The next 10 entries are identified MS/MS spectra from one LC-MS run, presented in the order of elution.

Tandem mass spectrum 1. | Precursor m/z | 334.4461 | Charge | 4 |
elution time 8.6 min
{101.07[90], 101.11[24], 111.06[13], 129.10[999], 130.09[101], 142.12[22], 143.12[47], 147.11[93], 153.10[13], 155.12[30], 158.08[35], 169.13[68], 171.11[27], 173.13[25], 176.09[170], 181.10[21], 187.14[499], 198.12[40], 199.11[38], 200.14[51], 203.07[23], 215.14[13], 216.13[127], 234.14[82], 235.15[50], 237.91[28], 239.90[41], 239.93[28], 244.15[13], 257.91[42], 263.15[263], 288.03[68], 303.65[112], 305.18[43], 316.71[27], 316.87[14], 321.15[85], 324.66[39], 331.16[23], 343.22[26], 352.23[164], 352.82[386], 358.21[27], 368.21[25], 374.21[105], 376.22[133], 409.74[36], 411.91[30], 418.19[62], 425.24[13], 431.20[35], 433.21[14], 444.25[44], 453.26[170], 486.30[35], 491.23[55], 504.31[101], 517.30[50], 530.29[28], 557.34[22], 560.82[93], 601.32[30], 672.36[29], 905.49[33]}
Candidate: TLSKSDAKKAASK (near certain, 99%)
Calculated mass: 1333.7565 Da
Mass error: -0.9 ppm
Residues the ladder does not order: S3-K4
Annotation: 129.10 y1-H2O | 187.14 a2 | 453.26 y9++ | 352.23 y7++ | 376.22 y4 | 216.13 y2-H2O | 374.21 y11+++ | 504.31 y5 | 130.09 y1-NH3 | 560.82 y11++ | 147.11 y1 | 234.14 y2 | 418.19 internal-SKSD | 517.30 b5 | 235.15 y7+++ | 444.25 y9-H2O++ | 305.18 y3 | 409.74 y8++ | 486.30 y5-H2O | 905.49 y9 | 411.91 y12+++ | 358.21 y4-H2O | 316.71 y6++ | 343.22 y7-H2O++ | 101.11 K immonium | 331.16 internal-KSD | 215.14 b2 | 244.15 y5-NH3++

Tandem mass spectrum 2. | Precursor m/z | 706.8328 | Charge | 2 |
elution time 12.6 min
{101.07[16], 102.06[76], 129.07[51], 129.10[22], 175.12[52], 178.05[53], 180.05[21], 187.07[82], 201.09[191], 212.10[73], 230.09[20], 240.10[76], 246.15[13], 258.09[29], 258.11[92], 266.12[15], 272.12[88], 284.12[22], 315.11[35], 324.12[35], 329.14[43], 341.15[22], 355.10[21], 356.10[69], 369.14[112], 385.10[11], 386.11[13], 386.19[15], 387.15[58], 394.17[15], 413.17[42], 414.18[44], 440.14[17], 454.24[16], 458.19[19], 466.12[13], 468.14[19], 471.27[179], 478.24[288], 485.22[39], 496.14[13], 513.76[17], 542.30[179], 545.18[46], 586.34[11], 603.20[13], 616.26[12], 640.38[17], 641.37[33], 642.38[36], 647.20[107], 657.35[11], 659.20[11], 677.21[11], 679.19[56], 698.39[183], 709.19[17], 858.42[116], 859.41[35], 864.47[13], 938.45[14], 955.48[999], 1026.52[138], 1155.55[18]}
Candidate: EGAEAPC(cam)GVAPQAR (near certain, 99%)
Calculated mass: 1411.6514 Da
Mass error: -0.3 ppm
Residues the ladder does not order: E1-G2, P11-Q12
Annotation: 955.48 y9 | 478.24 y9++ | 201.09 internal-AE | 698.39 y7 | 542.30 y5 | 471.27 y4 | 1026.52 y10 | 858.42 y8 | 369.14 b4-H2O | 258.11 b3 | 272.12 internal-AEA | 187.07 b2 | 102.06 a1 | 240.10 b3-H2O | 387.15 b4 | 175.12 y1 | 129.07 internal-GA | 414.18 internal-PC(cam)GV | 329.14 internal-GAEA | 485.22 internal-PC(cam)GVA | 315.11 internal-PC(cam)G | 641.37 y6 | 458.19 b5 | 1155.55 y11 | 513.76 y10++ | 101.07 Q immonium | 454.24 y4-NH3 | 938.45 y9-NH3 | 246.15 y2

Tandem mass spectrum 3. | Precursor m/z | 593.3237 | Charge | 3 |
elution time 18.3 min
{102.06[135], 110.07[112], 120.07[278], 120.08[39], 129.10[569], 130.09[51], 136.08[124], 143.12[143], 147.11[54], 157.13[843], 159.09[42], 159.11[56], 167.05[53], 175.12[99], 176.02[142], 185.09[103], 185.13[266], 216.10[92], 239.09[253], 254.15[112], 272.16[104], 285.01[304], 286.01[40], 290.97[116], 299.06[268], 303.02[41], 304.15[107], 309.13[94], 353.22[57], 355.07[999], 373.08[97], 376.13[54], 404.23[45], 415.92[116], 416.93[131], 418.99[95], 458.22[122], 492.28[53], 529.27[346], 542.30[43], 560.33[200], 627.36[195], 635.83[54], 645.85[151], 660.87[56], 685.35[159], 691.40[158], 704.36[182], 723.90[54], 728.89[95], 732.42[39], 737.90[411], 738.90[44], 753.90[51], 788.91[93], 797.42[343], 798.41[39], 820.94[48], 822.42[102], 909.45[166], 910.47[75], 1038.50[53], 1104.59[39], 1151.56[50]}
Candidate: ALSVKQLESHRAPGPST (near certain, 99%)
Calculated mass: 1776.9482 Da
Mass error: +0.6 ppm
Residues the ladder does not order: A1-L2, K5-Q6, H10-A12, P13-G14, P15-S16
Annotation: 157.13 a2 | 737.90 b14++ | 797.42 y15++ | 120.07 y1 | 185.13 b2 | 704.36 y13++ | 909.45 y9 | 102.06 y1-H2O | 458.22 y5 | 254.15 b3-H2O | 110.07 H immonium | 304.15 y3 | 272.16 b3 | 822.42 y8 | 788.91 y15-NH3++ | 353.22 b4-H2O | 660.87 b12++ | 1038.50 y10 | 753.90 y14++ | 1151.56 y11 | 820.94 b16-H2O++

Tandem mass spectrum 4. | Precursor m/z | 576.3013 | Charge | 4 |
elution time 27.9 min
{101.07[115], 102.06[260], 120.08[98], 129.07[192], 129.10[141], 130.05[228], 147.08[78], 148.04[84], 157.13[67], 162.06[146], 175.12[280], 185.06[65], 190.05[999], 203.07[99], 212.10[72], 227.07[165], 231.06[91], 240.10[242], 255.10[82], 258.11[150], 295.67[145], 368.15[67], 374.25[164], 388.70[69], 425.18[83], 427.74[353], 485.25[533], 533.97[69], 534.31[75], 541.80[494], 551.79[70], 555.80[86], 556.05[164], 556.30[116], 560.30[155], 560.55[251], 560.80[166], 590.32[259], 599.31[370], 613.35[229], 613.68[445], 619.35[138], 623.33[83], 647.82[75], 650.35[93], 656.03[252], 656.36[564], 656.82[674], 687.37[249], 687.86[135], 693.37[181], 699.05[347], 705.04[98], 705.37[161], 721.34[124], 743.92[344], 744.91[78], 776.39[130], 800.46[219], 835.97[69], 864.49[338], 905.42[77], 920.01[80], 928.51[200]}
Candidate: (ac)-M(ox)EQQGALLKRLAEADSEKAR (near certain, 99%)
Calculated mass: 2301.1747 Da
Mass error: +0.6 ppm
Residues the ladder does not order: E2-Q3, R10-A12, A14-D15, S16-E17, K18-A19
Annotation: 190.05 b1 | 743.92 y13++ | 864.49 y16++ | 175.12 y1 | 102.06 E immonium | 590.32 y5 | 560.55 p-CH4SO++++ isotope | 687.37 y12++ | 800.46 y14++ | 928.51 y17++ | 560.80 p-CH4SO++++ 2nd isotope | 374.25 y3 | 705.37 y19+++ isotope | 560.30 p-CH4SO++++ | 162.06 a1 | 295.67 y5++ | 619.35 y17+++ | 776.39 y7 | 101.07 Q immonium | 705.04 y19+++ | 623.33 y11++ | 255.10 b2-CH4SO | 920.01 y17-NH3++ | 905.42 y8 | 534.31 y14+++ isotope | 533.97 y14+++ | 835.97 y15++ | 388.70 y7++

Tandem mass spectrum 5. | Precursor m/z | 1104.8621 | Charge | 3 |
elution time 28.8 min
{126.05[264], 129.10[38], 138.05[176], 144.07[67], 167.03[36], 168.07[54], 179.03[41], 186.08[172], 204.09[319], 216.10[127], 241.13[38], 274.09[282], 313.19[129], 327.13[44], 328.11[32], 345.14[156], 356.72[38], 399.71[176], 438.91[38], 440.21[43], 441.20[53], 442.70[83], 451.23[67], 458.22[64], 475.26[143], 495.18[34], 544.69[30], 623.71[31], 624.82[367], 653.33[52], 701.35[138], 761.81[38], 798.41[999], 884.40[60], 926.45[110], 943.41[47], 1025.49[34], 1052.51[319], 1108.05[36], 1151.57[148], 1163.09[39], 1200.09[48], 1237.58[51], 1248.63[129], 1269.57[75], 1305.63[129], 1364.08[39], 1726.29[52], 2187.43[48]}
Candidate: QSEILGFPSKPSTM(ox)ETEEGPPQQPPETRAQ (very likely, 90%)
Calculated mass: 3311.5616 Da
Mass error: +0.9 ppm
Residues the ladder does not order: Q1-S2, L5-F7, P8-E18, P21-Q22, P25-E26, T27-Q30
Annotation: 798.41 y7 | 624.82 y11++ | 399.71 y7++ | 345.14 b3 | 1151.57 y10 | 475.26 y4 | 701.35 y6 | 313.19 internal-PSK | 1305.63 y12 | 1248.63 y11 | 216.10 b2 | 926.45 y8 | 1269.57 y23++ | 451.23 internal-PPQQ | 458.22 b4 | 441.20 b4-NH3 | 653.33 y12++ | 1237.58 y23-CH4SO++ | 327.13 b3-H2O | 440.21 b4-H2O | 328.11 b3-NH3

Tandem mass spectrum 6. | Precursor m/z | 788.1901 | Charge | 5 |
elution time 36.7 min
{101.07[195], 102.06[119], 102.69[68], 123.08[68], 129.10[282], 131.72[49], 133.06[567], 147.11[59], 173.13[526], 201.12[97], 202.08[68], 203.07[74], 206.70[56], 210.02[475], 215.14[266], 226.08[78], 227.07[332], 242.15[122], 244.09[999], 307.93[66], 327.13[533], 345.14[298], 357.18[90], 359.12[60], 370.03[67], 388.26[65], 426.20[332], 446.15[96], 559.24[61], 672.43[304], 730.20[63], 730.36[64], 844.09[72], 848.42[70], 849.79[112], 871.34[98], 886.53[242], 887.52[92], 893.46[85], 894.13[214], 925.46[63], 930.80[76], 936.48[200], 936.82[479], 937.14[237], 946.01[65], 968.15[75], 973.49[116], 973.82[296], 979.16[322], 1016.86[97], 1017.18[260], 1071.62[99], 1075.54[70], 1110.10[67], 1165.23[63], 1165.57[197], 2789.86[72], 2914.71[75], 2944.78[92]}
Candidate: DQTVSDNELQEMSNQGSKYVNKEIQNAVN(deam)GVKQIK (very likely, 90%)
Calculated mass: 3935.9171 Da
Mass error: -0.8 ppm
Residues the ladder does not order: D1-Q2, S5-E8, S13-Q25, N26-A27, V28-N29, G30-K32, Q33-I34
Annotation: 244.09 b2 | 327.13 b3-H2O | 173.13 internal-TV-CO | 936.82 y25+++ isotope | 426.20 b4-H2O | 227.07 b2-NH3 | 979.16 y26+++ | 672.43 y6 | 345.14 b3 | 129.10 y1-H2O | 886.53 y8 | 936.48 y25+++ | 1165.57 y31+++ isotope | 101.07 Q immonium | 242.15 internal-LQ | 102.06 E immonium | 849.79 y23+++ | 1071.62 y10 | 871.34 b8-H2O | 201.12 internal-TV | 1016.86 y27+++ | 446.15 internal-SDNE | 357.18 internal-NEL | 893.46 y24+++ | 226.08 b2-H2O | 203.07 internal-SD | 202.08 internal-SN | 388.26 y3 | 1165.23 y31+++ | 359.12 internal-DNE | 147.11 y1

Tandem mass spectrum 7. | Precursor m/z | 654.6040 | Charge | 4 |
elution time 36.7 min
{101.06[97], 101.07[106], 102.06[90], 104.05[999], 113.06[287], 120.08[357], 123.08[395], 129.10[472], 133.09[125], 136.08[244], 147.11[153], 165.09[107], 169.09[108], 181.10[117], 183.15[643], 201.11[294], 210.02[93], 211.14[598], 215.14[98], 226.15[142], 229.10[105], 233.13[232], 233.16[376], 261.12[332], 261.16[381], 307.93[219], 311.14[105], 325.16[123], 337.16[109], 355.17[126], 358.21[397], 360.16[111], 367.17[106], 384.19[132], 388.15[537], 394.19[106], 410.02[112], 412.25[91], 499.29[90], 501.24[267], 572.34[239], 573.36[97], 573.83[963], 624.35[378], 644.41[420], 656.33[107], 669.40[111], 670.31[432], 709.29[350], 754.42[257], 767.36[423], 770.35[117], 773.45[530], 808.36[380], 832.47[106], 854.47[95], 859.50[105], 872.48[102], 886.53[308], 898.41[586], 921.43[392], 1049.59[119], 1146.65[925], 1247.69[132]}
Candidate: MPPKGDSGQPLFLTPYIEAGKIQK (near certain, 99%)
Calculated mass: 2614.3829 Da
Mass error: +1.5 ppm
Residues the ladder does not order: M1-P2, P3-G8, P10-L11, F12-L13, G20-Q23
Annotation: 104.05 M immonium | 573.83 y10++ | 1146.65 y10 | 183.15 internal-PL-CO | 211.14 internal-PL | 898.41 b9 | 773.45 y7 | 129.10 y1-H2O | 644.41 y6 | 358.21 internal-PLF | 261.16 internal-LF | 624.35 y11++ | 233.16 internal-LF-CO | 120.08 F immonium | 261.12 internal-PY | 886.53 y8 | 201.11 a2 | 754.42 y13++ | 136.08 Y immonium | 572.34 internal-PLFLT | 233.13 internal-PY-CO | 147.11 y1 | 226.15 internal-PK | 1247.69 y11 | 1049.59 y9 | 770.35 b8 | 669.40 internal-PLFLTP | 101.07 Q immonium | 229.10 b2 | 859.50 y15++ | 215.14 internal-LT | 573.36 y5 | 102.06 E immonium

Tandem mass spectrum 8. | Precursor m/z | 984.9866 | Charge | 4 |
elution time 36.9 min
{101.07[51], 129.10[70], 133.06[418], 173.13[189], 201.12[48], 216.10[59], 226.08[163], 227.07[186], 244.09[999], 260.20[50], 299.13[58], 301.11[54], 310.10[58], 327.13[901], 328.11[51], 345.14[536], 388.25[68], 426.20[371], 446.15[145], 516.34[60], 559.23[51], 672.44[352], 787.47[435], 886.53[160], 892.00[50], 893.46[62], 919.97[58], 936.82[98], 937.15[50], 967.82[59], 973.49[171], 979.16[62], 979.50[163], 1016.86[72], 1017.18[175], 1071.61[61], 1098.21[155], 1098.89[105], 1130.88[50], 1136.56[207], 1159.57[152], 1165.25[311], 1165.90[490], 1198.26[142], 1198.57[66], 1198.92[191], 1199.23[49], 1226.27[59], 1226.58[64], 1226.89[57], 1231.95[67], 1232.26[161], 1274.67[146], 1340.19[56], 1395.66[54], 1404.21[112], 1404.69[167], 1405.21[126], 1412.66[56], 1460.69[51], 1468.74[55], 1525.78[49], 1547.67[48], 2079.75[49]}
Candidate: DQTVSDNELQEMSNQGSKYVNKEIQNAVN(deam)GVKQIK (very likely, 90%)
Calculated mass: 3935.9171 Da
Mass error: +0.1 ppm
Residues the ladder does not order: D1-Q2, S5-E8, M12-Y19, V20-Q25, N26-A27, G30-V31, I34-K35
Annotation: 244.09 b2 | 327.13 b3-H2O | 345.14 b3 | 787.47 y7 | 426.20 b4-H2O | 672.44 y6 | 1165.25 y31+++ | 173.13 internal-TV-CO | 227.07 b2-NH3 | 979.50 y26+++ isotope | 226.08 b2-H2O | 886.53 y8 | 446.15 internal-SDNE | 1198.26 y32+++ | 1404.21 y25++ | 1016.86 y27+++ | 129.10 y1-H2O | 388.25 y3 | 1231.95 y33+++ | 1226.58 b33+++ | 893.46 y24+++ | 979.16 y26+++ | 1071.61 y10 | 516.34 y4 | 216.10 a2 | 328.11 b3-NH3 | 101.07 Q immonium | 892.00 y16++ | 260.20 y2 | 201.12 internal-TV

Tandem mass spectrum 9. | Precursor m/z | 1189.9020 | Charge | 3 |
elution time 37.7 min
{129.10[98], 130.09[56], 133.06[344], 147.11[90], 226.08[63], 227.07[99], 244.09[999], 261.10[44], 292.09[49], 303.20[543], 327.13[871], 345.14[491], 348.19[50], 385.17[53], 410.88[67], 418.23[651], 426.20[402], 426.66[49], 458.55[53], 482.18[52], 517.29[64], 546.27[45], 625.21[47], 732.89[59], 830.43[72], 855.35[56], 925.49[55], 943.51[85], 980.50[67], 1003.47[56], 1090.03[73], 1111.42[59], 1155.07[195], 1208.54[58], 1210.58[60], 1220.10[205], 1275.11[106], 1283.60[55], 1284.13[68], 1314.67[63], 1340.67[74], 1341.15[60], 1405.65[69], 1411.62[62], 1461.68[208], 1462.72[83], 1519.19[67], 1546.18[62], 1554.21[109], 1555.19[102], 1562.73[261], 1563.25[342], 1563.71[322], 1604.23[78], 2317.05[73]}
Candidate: DQTVSDNELQEMSNQGSKYVNKEIQNAVN(deam)GVK (very likely, 90%)
Calculated mass: 3566.6795 Da
Mass error: +1.3 ppm
Residues the ladder does not order: D1-Q2, N7-L9, Q10-E11, M12-V20, N21-E23, Q25-A27, G30-V31
Annotation: 244.09 b2 | 327.13 b3-H2O | 418.23 y4 | 303.20 y3 | 345.14 b3 | 426.20 b4-H2O | 1562.73 y28++ | 1461.68 y26++ | 1155.07 y21++ | 1554.21 y28-NH3++ | 1275.11 y23-NH3++ | 227.07 b2-NH3 | 129.10 y1-H2O | 147.11 y1 | 943.51 y9 | 830.43 y8 | 980.50 y18-NH3++ | 1519.19 y27++ | 517.29 y5 | 226.08 b2-H2O | 1314.67 y12 | 1210.58 y22-H2O++ | 130.09 y1-NH3 | 1283.60 y23++

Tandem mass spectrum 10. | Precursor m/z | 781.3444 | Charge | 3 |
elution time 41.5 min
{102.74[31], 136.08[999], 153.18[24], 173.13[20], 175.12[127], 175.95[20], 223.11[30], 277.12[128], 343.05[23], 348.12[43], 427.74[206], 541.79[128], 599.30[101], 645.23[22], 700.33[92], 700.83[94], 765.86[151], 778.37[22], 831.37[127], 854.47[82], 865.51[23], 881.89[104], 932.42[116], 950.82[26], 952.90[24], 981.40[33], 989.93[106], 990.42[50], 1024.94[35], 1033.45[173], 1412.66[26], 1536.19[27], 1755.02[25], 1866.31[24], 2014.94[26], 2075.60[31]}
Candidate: (ac)-AYSDTTMMSDDIDWLRSHR (near certain, 99%)
Calculated mass: 2341.0103 Da
Mass error: +0.4 ppm
Residues the ladder does not order: A1-Y2, S9-D10, I12-D13, W14-H18
Annotation: 136.08 Y immonium | 427.74 y6++ | 1033.45 y17++ | 765.86 y12++ | 277.12 b2 | 541.79 y8++ | 175.12 y1 | 831.37 y13++ | 932.42 y15++ | 989.93 y16++ | 881.89 y14++ | 599.30 y9++ | 700.83 y11++ isotope | 700.33 y11++ | 854.47 y6 | 1024.94 y17-NH3++ | 981.40 y16-NH3++

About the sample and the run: The sample under study is from Homo sapiens. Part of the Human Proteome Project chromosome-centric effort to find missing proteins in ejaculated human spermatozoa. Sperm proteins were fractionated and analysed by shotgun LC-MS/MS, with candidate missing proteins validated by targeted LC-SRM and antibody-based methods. Conditions of this sample: material: ejaculated spermatozoa. MS2 fragmentation method: HCD.